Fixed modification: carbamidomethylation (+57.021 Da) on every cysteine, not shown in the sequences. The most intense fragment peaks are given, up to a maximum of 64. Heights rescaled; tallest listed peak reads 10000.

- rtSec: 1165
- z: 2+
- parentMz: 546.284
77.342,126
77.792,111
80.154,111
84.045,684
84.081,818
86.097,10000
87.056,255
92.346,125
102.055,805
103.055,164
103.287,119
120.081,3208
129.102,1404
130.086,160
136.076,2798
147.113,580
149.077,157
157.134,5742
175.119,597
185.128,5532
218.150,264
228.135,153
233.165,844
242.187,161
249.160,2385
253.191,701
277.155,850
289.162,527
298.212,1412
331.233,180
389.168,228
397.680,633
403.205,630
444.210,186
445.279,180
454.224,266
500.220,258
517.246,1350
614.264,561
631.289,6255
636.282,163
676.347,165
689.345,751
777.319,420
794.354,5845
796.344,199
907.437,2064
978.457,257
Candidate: LALYNNNNR (prob. 0.70); or IALYNNNNR (prob. 0.25)
Precursor neutral mass: 1090.553 Da
Annotation, assuming the first: 86.097: imm(L/I), 631.289: y5, 794.354: y6, 157.134: a2, 185.128: b2, 136.076: imm(Y), 249.160: int(LY-CO), 907.437: y7, 298.212: b3, 517.246: y4, 277.155: int(LY), 397.680: y6 2+, 403.205: y3, 175.119: y1, 614.264: y5-NH3, 289.162: y2, 454.224: y7 2+, 500.220: y4-NH3, 87.056: imm(N), 389.168: y6-NH3 2+

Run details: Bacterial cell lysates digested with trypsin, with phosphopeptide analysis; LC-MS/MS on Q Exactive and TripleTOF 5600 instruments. Sample conditions: organism: Helicobacter pylori. Digestion was done with trypsin.